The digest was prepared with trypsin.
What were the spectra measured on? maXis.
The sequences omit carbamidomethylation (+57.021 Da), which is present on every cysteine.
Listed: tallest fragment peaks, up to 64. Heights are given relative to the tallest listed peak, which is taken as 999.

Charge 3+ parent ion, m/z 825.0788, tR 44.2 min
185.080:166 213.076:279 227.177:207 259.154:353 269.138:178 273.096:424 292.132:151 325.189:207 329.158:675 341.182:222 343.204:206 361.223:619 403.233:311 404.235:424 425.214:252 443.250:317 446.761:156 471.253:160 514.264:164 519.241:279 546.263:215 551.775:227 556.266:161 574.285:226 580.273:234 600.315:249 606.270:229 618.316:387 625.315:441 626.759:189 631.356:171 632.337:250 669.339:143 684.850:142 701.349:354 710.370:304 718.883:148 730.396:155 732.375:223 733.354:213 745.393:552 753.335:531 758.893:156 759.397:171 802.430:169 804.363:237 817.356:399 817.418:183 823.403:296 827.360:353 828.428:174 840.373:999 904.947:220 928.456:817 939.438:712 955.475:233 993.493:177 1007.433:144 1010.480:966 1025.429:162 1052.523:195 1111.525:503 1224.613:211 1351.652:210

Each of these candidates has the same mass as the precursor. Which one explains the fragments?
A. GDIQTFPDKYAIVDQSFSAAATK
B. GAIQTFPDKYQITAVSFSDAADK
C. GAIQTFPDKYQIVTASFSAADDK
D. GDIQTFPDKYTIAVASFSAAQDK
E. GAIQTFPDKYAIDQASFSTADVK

Best fit: B
Count of matched b and y ions: 0 for A, 16 for B, 13 for C, 0 for D and 4 for E.

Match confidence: 99%
Assigned peaks: 341.182 -> int PDK, 471.253 -> b5, 519.241 -> y5, 556.266 -> y11++, 600.315 -> b6-H2O, 606.270 -> y6, 618.316 -> b6, 625.315 -> b11++, 732.375 -> b13++, 753.335 -> y7, 758.893 -> b14-H2O++, 759.397 -> b14-NH3++, 817.418 -> b15++, 840.373 -> y8, 928.456 -> y17++, 939.438 -> y9, 993.493 -> y18-NH3++, 1010.480 -> y10, 1052.523 -> y19++, 1111.525 -> y11, 1224.613 -> y12